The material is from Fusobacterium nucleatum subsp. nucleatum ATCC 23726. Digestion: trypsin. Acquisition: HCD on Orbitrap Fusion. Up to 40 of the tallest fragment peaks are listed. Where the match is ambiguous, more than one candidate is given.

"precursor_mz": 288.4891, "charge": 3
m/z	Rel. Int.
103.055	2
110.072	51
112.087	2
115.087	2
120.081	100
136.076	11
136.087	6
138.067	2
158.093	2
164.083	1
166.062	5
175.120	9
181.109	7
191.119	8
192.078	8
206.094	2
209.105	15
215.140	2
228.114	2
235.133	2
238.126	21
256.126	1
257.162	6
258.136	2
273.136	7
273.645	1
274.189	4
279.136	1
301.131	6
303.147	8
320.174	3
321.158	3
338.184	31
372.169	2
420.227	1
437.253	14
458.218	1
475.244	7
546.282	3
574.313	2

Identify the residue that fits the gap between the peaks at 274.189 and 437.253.
The spacing of 163.064 matches tyrosine (Y), whose residue mass is 163.063.

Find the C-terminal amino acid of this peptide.
Valine, symbol V.

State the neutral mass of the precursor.
Evaluating 3 × (m/z − 1.00728) gives 862.445 Da.

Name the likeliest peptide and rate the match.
{"AFAHYRV": 0.90}

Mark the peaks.
mz,ion
110.072,immonium H
112.087,immonium R-NH3
120.081,immonium F
136.076,immonium Y
181.109,int(AH-CO)
191.119,a2
209.105,int(AH)
257.162,y2-NH3
273.136,int(HY-CO)
274.189,y2
301.131,int(HY)
320.174,int(YR)
372.169,int(AHY)
420.227,y3-NH3
437.253,y3
574.313,y4